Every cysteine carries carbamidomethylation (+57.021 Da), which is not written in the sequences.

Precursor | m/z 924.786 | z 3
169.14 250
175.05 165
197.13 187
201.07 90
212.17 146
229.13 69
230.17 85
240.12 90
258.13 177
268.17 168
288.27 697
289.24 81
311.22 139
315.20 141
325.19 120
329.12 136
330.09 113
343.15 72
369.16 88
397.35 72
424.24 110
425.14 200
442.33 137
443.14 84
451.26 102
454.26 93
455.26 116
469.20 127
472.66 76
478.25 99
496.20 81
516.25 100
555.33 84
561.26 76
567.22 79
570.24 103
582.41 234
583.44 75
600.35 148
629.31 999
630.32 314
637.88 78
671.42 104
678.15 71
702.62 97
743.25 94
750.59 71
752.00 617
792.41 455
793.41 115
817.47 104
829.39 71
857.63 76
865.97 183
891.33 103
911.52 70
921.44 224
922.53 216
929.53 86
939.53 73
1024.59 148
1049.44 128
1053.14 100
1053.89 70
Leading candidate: GATVLSAAEELPMPVAGEQEYPEDIR (99%)
Formula: C120H190N30O43S
Bond coverage: 15 of 25
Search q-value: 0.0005
From protein: Aspartate--tRNA(Asp/Asn) ligase (aspS, A0ABU5LL13)
Location: 100-125
Residues whose order the peaks leave open: G1-T3, S6-A7, P14-E18, P22-D24
Ion assignments: y1 = 175.05 | b3-H2O = 212.17 | b3 = 230.17 | y2 = 288.27 | b4-H2O = 311.22 | y5^2 = 315.20 | b4 = 329.12 | b5-H2O = 424.24 | b5 = 442.33 | b7-H2O = 582.41 | b7-H2O 13C = 583.44 | b7 = 600.35 | y5 = 629.31 | y5 13C = 630.32 | b8 = 671.42 | y13^2 = 752.00 | y6 = 792.41 | y6 13C = 793.41 | y14^2 = 817.47 | y15^2 = 865.97 | b10-H2O = 911.52 | y7 = 921.44 | b10 = 929.53 | b11-H2O = 1024.59 | y8 = 1049.44

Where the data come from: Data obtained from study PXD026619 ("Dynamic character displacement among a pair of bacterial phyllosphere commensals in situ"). Species in the dataset: Rhizobium sp. Leaf68 and Sphingomonas sp. Leaf257. Digestion: trypsin. Spectra from Orbitrap Fusion, fragmentation method HCD. Fragment masses are of low resolution, good to about 0.5 m/z.